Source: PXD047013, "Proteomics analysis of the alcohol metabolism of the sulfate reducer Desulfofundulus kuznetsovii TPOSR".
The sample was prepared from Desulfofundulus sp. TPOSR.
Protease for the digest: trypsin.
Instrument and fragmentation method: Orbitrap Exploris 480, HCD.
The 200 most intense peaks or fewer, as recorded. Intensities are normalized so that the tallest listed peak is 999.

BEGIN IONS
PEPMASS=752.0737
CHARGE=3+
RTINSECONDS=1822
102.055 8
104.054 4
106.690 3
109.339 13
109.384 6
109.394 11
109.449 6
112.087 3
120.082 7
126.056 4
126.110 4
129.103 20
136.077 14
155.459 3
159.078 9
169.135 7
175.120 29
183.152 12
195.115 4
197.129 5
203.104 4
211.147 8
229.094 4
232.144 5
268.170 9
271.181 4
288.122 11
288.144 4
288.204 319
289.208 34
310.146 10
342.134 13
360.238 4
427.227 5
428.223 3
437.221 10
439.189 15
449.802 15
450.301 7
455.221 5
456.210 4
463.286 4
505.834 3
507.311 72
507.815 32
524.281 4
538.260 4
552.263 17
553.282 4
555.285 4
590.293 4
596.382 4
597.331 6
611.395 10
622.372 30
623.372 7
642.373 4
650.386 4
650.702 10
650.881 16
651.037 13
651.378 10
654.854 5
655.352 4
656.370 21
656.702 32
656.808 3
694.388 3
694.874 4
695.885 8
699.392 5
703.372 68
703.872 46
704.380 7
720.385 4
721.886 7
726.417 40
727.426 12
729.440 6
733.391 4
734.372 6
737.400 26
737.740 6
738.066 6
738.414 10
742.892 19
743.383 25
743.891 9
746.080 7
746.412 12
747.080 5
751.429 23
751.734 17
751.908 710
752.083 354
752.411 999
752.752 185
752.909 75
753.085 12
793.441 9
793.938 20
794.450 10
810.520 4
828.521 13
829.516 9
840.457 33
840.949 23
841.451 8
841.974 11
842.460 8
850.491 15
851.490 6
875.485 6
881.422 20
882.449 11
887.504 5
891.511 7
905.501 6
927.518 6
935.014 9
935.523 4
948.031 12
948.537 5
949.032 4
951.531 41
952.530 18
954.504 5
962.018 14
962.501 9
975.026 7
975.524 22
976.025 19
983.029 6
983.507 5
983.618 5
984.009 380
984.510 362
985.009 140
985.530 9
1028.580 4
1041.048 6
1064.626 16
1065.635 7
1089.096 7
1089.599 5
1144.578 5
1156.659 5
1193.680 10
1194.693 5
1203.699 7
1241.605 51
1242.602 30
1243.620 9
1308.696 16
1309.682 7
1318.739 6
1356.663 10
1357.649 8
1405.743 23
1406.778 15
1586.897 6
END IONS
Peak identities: b18++ (984.009); b18++ iso1 (984.510); y2 (288.204); b18++ iso2 (985.009); y8++ (507.311); b12 (1241.605); y2 iso1 (289.208); y17+++ iso1 (656.702); y8++ iso1 (507.815); b12 iso1 (1242.602); y1 (175.120); y17-NH3++ (975.524); y17+++ (656.370); b9-H2O (881.422); y17-NH3++ iso1 (976.025); y7++ (449.802); p-NH3+++ (746.412); y14-NH3++ (841.974); b3 (288.122); y5-H2O (611.395); b2 (159.078); imm(E) (102.055); p-H2O+++ (746.080); y7++ iso1 (450.301); y17-H2O++ (975.026); imm(M) (104.054); b5 (456.210); b6 (555.285); y2-NH3 (271.181); imm(R-NH3) (112.087)
Best match: TGEPAVMGRVQDDRLILDIR (high, 90%)
Modified residues: none; Theoretical neutral mass: 2253.1899 Da; Error: +4.1 ppm; Intensity explained: 32%; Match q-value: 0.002; From protein: L-seryl-tRNA(Sec) selenium transferase (selA, A0A1M6J5Z7); Protein positions: 430-449; Order not fixed by the main ion series: T1-G2, P4-A5, M7-D12, R14-D18